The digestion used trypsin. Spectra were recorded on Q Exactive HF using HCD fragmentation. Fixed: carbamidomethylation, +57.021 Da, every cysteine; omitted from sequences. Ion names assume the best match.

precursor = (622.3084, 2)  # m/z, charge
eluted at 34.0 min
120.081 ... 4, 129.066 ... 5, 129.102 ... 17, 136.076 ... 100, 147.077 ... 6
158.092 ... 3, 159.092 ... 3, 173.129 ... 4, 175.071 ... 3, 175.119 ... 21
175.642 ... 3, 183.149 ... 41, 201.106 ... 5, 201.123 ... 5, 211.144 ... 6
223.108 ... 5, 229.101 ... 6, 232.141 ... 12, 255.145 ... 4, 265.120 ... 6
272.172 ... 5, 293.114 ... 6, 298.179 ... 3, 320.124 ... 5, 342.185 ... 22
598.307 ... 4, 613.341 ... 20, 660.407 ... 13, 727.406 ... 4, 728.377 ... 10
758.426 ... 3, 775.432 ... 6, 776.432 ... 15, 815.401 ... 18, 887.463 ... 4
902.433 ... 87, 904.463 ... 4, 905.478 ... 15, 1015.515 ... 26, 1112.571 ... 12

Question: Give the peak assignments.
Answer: 175.119 is y1, 272.172 is y2, 613.341 is y5, 815.401 is y7, 902.433 is y8, 1015.515 is y9, 1112.571 is y10, 229.101 is b2, 342.185 is b3, 158.092 is y1-NH3, 255.145 is y2-NH3, 201.106 is a2, 147.077 is SS-CO internal, 173.129 is IS-CO internal, 175.071 is SS internal, 183.149 is PI-CO internal, 201.123 is IS internal, 211.144 is PI internal, 298.179 is PIS internal

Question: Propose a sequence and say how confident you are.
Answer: MPISSDLNNPR
Estimated probability: 99%
Other contenders: none

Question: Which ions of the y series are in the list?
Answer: y1, y2, y5, y7, y8, y9 and y10.